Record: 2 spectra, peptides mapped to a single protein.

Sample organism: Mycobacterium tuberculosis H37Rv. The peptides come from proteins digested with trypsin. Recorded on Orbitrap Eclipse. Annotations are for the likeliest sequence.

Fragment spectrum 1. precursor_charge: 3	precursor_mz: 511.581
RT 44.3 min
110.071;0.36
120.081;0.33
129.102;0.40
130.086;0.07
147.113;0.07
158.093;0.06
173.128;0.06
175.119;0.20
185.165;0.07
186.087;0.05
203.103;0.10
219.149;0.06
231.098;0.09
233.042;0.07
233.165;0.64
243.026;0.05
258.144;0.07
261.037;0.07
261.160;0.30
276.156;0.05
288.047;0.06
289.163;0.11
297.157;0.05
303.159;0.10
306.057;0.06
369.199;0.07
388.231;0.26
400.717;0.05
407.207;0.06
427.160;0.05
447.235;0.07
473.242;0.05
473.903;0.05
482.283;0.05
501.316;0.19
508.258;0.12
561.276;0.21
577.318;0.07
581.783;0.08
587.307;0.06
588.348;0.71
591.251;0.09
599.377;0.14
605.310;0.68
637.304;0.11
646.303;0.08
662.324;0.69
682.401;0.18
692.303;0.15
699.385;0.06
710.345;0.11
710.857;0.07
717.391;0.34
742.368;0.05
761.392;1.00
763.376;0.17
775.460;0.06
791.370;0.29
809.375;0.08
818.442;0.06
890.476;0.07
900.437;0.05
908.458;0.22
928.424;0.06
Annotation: y1 at 175.119, y3 at 407.207, y4 at 508.258, y5 at 605.310, y5++ at 303.159, y6 at 742.368, y12+++ at 473.242, b5 at 591.251, b6 at 692.303, b7 at 791.370, b8 at 928.424, y1-NH3 at 158.093, y5-H2O at 587.307, a7 at 763.376, a8 at 900.437, immonium H at 110.071, immonium F at 120.081
Candidate peptides:
1) DFRGDTVHPTTMR (confidence 99%)
Further peaks fit a co-eluting peptide: LFVTNNASR/2 at m/z 511.27, with b2 at 261.160, y4 at 447.235, y5 at 561.276, y6 at 662.324, y7 at 761.392, y8 at 908.458

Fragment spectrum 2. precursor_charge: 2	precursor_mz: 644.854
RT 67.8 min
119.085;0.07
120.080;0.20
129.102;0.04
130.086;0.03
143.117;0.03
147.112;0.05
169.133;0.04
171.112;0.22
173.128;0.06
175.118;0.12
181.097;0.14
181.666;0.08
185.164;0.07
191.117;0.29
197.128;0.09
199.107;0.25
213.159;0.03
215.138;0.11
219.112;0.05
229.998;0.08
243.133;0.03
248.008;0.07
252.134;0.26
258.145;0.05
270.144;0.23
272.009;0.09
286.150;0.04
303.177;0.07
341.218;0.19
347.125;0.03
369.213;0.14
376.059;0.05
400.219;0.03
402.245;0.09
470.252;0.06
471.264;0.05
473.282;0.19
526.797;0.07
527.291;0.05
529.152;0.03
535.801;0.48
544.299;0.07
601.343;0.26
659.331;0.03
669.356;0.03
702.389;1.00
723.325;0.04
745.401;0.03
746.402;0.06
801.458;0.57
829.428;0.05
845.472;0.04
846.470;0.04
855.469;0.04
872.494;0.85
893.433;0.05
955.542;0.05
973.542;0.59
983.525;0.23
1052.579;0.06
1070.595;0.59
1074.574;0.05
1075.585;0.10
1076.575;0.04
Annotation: y1 at 175.118, y2 at 303.177, y3 at 402.245, y4 at 473.282, y5 at 601.343, y6 at 702.389, y7 at 801.458, y8 at 872.494, y9 at 973.542, y10 at 1070.595, y10++ at 535.801, b2 at 219.112, y2-NH3 at 286.150, y8-NH3 at 855.469, y10-H2O at 1052.579, y10-H2O++ at 526.797, y10-NH3++ at 527.291, a2 at 191.117, internal-AV-CO at 143.117, internal-AV at 171.112, internal-PT-H2O at 181.097, internal-PT at 199.107, internal-PTA-H2O at 252.134, internal-PTA at 270.144, internal-PTAV at 369.213, internal-AVTQ at 400.219, immonium F at 120.080
Candidate peptides:
1) AFPTAVTQAVQR (confidence 99%)

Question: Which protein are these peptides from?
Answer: Probable oxidoreductase (Rv1751, O65936).

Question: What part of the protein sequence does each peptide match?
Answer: DFRGDTVHPTTMR (90-102), AFPTAVTQAVQR (386-397).

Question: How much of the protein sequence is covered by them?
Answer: The peptides include 25 of the 460 residues of the protein (5%).